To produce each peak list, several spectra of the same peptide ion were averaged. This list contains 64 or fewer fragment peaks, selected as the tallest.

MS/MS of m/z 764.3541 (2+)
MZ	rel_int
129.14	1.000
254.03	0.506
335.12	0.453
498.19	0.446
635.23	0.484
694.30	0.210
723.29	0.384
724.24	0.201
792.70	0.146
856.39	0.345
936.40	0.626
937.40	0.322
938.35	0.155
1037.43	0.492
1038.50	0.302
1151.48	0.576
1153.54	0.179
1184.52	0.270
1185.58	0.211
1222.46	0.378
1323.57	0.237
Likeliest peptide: GFTANTTLSHYC[+57.0215]R 99%
PTMs: carbamidomethylation on C12
Theoretical neutral mass: 1526.6936 Da
Source protein: Ribulose bisphosphate carboxylase large chain (rbcL, P00874)
Position in protein: 273-285
Protein's organism: Zea mays
Order not fixed by the main ion series: G1-F2, T7-S9, C12-R13
Peaks accounted for: y2+ at 335.12; y3+ at 498.19; y4+ at 635.23; y7+ at 936.40; y7+ isotope at 937.40; y8+ at 1037.43; y8+ isotope at 1038.50; y9+ at 1151.48; y10+ at 1222.46; y11+ at 1323.57

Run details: The sample under study is from Zea mays. Fragmentation type: HCD. Expect fragment mass errors of up to 0.5 m/z.